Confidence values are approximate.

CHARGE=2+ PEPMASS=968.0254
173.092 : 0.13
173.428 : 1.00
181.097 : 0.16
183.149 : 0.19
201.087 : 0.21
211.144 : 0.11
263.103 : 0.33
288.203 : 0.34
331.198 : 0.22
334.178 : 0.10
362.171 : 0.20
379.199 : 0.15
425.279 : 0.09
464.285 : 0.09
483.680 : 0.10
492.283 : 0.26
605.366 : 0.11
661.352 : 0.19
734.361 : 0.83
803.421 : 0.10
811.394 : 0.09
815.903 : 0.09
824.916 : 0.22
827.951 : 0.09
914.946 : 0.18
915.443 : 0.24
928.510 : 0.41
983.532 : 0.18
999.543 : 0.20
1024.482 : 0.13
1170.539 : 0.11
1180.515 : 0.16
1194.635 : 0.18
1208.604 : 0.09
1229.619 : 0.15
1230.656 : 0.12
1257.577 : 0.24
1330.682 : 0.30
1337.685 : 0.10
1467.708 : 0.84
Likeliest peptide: (-17.03)-QAVPLLTTEAPAVGTGIEGK (90%)
Modifications: cyclisation to pyroglutamate on the N-terminus | Calculated monoisotopic mass: 1934.0361 Da | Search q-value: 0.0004 | From protein: DNA-directed RNA polymerase (rpoB, C0D8B7) | Position in protein: 660-679 | Measured neutral mass: 1934.036 Da | Order not shown by the fragments: Q1-P4, T8-E9, P11-V13, G14-K20
Marked peaks:
| m/z | ion |
|---|---|
| 928.51 | y10+ |
| 1330.68 | y14+ |
| 492.28 | b5+ |
| 362.17 | b4-NH3+ |
| 999.54 | y11+ |
| 661.35 | y7+ |
| 1229.62 | y13+ |
| 379.20 | b4+ |
| 605.37 | b6+ |
| 464.29 | a5+ |
| 425.28 | internal PLLT |

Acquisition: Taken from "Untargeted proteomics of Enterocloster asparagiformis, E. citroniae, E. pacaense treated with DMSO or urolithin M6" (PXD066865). Proteolysis was carried out with trypsin. MS used: Orbitrap Fusion.